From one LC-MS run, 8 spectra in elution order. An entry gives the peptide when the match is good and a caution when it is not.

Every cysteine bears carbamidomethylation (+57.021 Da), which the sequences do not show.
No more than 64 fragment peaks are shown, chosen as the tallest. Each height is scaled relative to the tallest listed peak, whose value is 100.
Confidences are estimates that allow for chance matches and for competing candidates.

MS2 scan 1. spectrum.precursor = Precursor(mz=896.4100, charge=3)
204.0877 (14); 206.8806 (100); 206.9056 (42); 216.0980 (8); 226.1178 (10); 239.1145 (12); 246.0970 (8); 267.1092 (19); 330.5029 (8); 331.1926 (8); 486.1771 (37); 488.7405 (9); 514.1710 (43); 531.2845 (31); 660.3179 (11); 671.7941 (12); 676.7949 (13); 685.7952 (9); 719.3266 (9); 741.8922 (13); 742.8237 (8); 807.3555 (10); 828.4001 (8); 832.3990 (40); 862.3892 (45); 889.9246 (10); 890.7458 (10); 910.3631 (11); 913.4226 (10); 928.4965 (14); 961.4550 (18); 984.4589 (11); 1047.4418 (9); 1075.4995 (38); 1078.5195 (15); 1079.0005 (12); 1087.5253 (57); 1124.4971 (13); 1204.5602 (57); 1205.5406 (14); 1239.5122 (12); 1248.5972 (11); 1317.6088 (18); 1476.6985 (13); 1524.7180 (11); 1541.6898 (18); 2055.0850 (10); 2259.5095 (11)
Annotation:
ion	m/z
int(EH-CO)	239.1145
int(EH)	267.1092
a4	486.1771
b4	514.1710
y4	531.2845
b12-H2O 2+	676.7949
b12 2+	685.7952
y12-NH3 2+	719.3266
y7	862.3892
prec-NH3 3+	890.7458
b8	910.3631
b16 2+	913.4226
y8	961.4550
b9	1047.4418
y9	1075.4995
y19-H2O 2+	1078.5195
y19-NH3 2+	1079.0005
y19 2+	1087.5253
y10	1204.5602
y11	1317.6088
y13-NH3	1524.7180
y13	1541.6898
Sequences that fit:
* SCEHPLADHVSHLENVSEDEINR	0.90
Error: +1.5 ppm
From protein: Histone acetyltransferase KAT2A (KAT2A, Q92830)
Protein's organism: Homo sapiens

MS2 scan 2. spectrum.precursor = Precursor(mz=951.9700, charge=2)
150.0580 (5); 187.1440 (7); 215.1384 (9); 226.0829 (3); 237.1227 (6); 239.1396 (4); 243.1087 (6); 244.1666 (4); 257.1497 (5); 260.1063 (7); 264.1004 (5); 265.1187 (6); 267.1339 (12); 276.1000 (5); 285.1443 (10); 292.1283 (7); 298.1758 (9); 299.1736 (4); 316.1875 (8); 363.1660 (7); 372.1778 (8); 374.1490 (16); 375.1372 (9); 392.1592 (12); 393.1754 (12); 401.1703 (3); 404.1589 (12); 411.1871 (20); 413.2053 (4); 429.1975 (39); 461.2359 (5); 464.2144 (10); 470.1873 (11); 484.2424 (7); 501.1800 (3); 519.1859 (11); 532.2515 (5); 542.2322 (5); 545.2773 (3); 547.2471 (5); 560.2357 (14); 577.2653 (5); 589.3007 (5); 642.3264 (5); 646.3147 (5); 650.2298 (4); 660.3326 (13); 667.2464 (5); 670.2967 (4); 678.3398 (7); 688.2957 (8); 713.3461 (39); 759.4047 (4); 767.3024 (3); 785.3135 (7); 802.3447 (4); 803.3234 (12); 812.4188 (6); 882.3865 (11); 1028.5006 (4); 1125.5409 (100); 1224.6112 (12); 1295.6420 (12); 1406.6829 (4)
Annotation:
ion	m/z
a2	187.1440
b2	215.1384
int(TY-CO)	237.1227
y2	244.1666
int(TY)	265.1187
int(YQ)	292.1283
b3-H2O	298.1758
int(QAV)	299.1736
b3	316.1875
int(YQA)	363.1660
int(TYQ)	393.1754
int(VPSE)	413.2053
b4-H2O	461.2359
int(TYQA)	464.2144
int(PNEE)	470.1873
y4-H2O	484.2424
b5-H2O	589.3007
b6-H2O	660.3326
b6	678.3398
y6	713.3461
b7-H2O	759.4047
y7	812.4188
y9	1028.5006
y10	1125.5409
y11	1224.6112
y12	1295.6420
y13-NH3	1406.6829
Sequences that fit:
* TITYQAVPSEVPNEEPK as its M+1 isotope	0.90
From protein: Eukaryotic translation initiation factor 2A (EIF2A, Q9BY44)
Protein's organism: Homo sapiens

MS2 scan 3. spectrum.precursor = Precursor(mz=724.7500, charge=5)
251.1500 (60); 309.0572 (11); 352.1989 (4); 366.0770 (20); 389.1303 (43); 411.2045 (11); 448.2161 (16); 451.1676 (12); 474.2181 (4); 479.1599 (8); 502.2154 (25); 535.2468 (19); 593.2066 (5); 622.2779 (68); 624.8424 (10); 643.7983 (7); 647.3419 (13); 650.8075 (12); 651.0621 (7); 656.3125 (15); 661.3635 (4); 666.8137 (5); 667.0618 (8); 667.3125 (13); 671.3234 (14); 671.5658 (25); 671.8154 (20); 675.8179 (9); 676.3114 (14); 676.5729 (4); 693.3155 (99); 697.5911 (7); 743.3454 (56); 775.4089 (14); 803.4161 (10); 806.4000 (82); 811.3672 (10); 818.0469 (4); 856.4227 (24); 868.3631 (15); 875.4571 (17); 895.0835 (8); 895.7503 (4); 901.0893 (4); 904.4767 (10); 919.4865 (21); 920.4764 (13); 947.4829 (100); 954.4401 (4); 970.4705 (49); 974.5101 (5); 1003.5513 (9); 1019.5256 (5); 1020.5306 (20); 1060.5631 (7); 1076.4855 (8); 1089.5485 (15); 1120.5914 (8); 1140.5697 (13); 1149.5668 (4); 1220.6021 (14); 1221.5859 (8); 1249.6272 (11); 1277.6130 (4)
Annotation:
ion	m/z
b2	251.1500
b3	352.1989
y4	448.2161
y5	535.2468
y6	622.2779
y7	693.3155
y8	806.4000
b14 2+	856.4227
b22 3+	901.0893
y9	919.4865
y10	1020.5306
y11	1149.5668
Sequences that fit:
* LHTFESHKDEIFQVHWSPHN(deam)ETILASSGTDR	0.50
* LHTFESHKDEIFQVHWSPHNETILASSGTDR as its M+1 isotope	0.30
* LHTFESHKDEIFQ(deam)VHWSPHNETILASSGTDR	0.05
From protein: Histone-binding protein RBBP7 (RBBP7, Q16576)
Protein's organism: Homo sapiens

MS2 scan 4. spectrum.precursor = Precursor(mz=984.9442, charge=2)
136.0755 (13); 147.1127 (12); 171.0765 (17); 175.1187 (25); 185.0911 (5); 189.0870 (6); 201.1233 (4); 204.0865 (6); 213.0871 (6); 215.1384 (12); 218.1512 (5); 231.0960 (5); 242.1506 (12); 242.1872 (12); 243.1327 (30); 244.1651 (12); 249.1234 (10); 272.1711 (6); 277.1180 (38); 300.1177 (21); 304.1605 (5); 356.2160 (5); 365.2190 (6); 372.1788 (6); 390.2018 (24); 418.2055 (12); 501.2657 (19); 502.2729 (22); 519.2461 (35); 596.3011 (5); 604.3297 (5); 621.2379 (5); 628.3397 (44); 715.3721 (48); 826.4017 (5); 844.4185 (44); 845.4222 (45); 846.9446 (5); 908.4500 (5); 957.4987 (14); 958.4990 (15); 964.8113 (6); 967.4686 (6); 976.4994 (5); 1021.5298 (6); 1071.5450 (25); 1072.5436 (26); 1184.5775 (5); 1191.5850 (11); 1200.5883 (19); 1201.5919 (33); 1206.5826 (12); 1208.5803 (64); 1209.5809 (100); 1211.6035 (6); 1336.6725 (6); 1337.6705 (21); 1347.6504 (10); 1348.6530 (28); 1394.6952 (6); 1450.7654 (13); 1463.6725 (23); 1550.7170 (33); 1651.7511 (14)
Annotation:
ion	m/z
b2-H2O	171.0765
y1	175.1187
b2	189.0870
b3-H2O	300.1177
y2	304.1605
y3	418.2055
b6	621.2379
y5	628.3397
y6	715.3721
y7-H2O	826.4017
y7	844.4185
y7 isotope	845.4222
y8	957.4987
y8 isotope	958.4990
y9	1072.5436
y10	1201.5919
y11	1348.6530
y12	1463.6725
y13	1550.7170
y14	1651.7511
Sequences that fit:
* STETSDFEN(deam)IESPLNER	0.98
Error: +7.2 ppm
From protein: Ubiquitin carboxyl-terminal hydrolase 47 (USP47, Q96K76)
Protein's organism: Homo sapiens

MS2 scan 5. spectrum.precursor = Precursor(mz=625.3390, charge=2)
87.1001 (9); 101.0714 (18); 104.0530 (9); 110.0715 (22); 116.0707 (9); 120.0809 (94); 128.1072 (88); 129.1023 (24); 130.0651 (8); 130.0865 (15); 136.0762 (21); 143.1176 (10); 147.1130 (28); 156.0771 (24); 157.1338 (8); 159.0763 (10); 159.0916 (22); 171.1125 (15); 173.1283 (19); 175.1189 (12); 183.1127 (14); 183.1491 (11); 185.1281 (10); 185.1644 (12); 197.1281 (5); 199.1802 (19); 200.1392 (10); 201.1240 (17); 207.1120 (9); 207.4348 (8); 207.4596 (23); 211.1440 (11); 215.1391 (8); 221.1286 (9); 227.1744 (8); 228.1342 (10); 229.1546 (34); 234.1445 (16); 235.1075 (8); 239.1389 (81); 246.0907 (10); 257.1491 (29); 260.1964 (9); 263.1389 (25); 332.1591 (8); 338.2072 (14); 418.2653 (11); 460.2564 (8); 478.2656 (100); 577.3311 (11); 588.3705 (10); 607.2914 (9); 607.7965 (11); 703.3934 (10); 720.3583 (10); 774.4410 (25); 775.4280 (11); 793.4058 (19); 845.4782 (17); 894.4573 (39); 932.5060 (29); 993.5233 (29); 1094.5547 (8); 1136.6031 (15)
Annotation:
ion	m/z
imm(F)	120.0809
a1	128.1072
y1-H2O	129.1023
y1-NH3	130.0865
y1	147.1130
int(TV-CO)	173.1283
int(TV-H2O)	183.1127
int(VP)	197.1281
int(TV)	201.1240
int(FS-CO)	207.1120
a2	229.1546
y2	234.1445
int(FS)	235.1075
b2-H2O	239.1389
b2	257.1491
int(PFS)	332.1591
b3-H2O	338.2072
y4-H2O	460.2564
y4	478.2656
y5	577.3311
y7	793.4058
y8	894.4573
y9	993.5233
Sequences that fit:
* (ac)-ITVTSEVPFSK	0.99
Error: +2.6 ppm
From protein: Large ribosomal subunit protein eL22 (RPL22, P35268)
Protein's organism: Homo sapiens

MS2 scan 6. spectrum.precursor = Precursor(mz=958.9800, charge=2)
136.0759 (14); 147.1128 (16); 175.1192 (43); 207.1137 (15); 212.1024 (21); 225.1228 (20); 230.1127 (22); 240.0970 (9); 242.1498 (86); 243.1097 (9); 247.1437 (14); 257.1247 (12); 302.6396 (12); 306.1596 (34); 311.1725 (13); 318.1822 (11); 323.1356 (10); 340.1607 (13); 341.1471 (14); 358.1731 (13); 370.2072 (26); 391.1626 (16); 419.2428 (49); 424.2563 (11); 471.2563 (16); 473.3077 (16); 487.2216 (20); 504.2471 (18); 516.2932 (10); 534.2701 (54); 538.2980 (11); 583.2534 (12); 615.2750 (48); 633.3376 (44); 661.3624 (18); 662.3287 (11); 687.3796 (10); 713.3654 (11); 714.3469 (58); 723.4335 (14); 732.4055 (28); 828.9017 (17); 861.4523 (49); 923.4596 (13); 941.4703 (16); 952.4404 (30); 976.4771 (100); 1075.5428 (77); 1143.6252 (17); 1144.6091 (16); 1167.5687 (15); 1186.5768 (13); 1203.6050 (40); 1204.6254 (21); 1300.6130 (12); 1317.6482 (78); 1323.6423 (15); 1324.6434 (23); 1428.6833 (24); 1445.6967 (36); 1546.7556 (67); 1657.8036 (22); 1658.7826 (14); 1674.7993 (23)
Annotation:
ion	m/z
y1	175.1192
int(QT-H2O)	212.1024
b2-NH3	225.1228
int(QT)	230.1127
b2	242.1498
int(QN)	243.1097
int(QQ)	257.1247
y2	306.1596
int(QQT-H2O)	340.1607
int(QQT)	358.1731
b3	370.2072
y3	419.2428
b4	471.2563
y4	534.2701
y5	633.3376
b6	713.3654
y12-H2O 2+	714.3469
y6	732.4055
y14-H2O 2+	828.9017
y7	861.4523
b8-NH3	923.4596
y8	976.4771
y9	1075.5428
y10-NH3	1186.5768
y10	1203.6050
y11-NH3	1300.6130
y11	1317.6482
y12-NH3	1428.6833
y12	1445.6967
y13	1546.7556
y14	1674.7993
Sequences that fit:
* LQQTQNQVDEVVDIMR as its M+1 isotope	0.90
From protein: Vesicle-associated membrane protein 3 (VAMP3, Q15836)
Protein's organism: Homo sapiens

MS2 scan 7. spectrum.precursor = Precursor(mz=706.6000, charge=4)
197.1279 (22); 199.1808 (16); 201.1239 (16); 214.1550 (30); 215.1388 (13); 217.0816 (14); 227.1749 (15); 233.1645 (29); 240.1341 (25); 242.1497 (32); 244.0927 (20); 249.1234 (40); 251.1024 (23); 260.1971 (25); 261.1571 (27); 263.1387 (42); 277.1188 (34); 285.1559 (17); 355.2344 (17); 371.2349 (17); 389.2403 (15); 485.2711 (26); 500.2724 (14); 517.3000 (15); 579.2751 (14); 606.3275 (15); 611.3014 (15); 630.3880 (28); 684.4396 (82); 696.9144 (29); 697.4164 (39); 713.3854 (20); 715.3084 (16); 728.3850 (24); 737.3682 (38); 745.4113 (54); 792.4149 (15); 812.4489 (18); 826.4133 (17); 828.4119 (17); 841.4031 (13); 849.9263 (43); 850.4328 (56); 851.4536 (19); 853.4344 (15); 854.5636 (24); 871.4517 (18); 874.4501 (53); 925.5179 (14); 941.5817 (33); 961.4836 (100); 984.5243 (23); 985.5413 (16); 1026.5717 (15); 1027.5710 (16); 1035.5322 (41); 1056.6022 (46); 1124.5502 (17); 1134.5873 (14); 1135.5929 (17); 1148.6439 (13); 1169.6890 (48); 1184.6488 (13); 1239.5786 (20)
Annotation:
ion	m/z
b2-H2O	240.1341
y2	260.1971
y3	389.2403
y4-NH3	500.2724
y4	517.3000
b5-H2O	611.3014
y5	630.3880
b12 2+	728.3850
y6	745.4113
b13 2+	792.4149
b14 2+	849.9263
b14 2+ isotope	850.4328
b7-H2O	853.4344
b7	871.4517
y7	874.4501
y8	961.4836
b8	984.5243
y9	1124.5502
y10	1239.5786
Sequences that fit:
* EKEELELLKEDVQDYSEDLQEIK as its M+1 isotope	0.90
From protein: Mitochondrial proton/calcium exchanger protein (LETM1, O95202)
Protein's organism: Homo sapiens

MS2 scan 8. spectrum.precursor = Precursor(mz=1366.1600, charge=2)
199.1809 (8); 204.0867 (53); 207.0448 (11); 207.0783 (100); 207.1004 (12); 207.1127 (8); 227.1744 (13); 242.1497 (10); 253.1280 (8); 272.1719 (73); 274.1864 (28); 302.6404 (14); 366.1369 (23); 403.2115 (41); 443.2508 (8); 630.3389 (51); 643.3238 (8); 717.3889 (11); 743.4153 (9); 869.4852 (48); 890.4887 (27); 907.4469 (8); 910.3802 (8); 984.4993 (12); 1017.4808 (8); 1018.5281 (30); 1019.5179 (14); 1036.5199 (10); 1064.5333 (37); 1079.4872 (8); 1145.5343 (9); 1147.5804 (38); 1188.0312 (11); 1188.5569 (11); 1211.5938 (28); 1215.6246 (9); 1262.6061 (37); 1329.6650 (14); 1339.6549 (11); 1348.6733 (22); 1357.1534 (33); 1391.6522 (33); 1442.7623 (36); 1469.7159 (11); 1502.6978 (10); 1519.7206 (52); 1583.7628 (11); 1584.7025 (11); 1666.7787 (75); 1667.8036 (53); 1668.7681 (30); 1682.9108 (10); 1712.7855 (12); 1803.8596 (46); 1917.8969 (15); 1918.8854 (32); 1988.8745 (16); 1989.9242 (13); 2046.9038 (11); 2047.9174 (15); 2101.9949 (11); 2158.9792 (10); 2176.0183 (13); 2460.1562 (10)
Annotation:
ion	m/z
a2	199.1809
b2	227.1744
int(LQ)	242.1497
y2	272.1719
y3	403.2115
b4	443.2508
y6	630.3389
y7	743.4153
y8	890.4887
b9	1064.5333
b18 2+	1079.4872
y10	1147.5804
b10	1211.5938
y11	1262.6061
b11	1339.6549
prec-NH3 2+	1357.1534
y12	1391.6522
y13-NH3	1502.6978
y13	1519.7206
b13	1583.7628
y14	1666.7787
b14	1712.7855
y15	1803.8596
y16	1917.8969
y16 isotope	1918.8854
y17	2046.9038
y17 isotope	2047.9174
Sequences that fit:
* LLESLQENHFQEDEQFLGAVMPR as its M+1 isotope	0.90
From protein: Selenide, water dikinase 1 (SEPHS1, P49903)
Protein's organism: Homo sapiens

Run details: Material from Homo sapiens was analysed. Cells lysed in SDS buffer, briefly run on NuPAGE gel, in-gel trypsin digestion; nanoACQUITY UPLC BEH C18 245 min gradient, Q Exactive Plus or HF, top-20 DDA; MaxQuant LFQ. The sample: strain: OVISE; material: cultured cells; genotype: ARID1A mutant with tet-inducible wild-type ARID1A; treatment: vehicle (DMSO); time: 96 h; medium: RPMI 1640 with 10% fetal calf serum. Digestion enzyme: trypsin. The spectra were recorded with HCD fragmentation.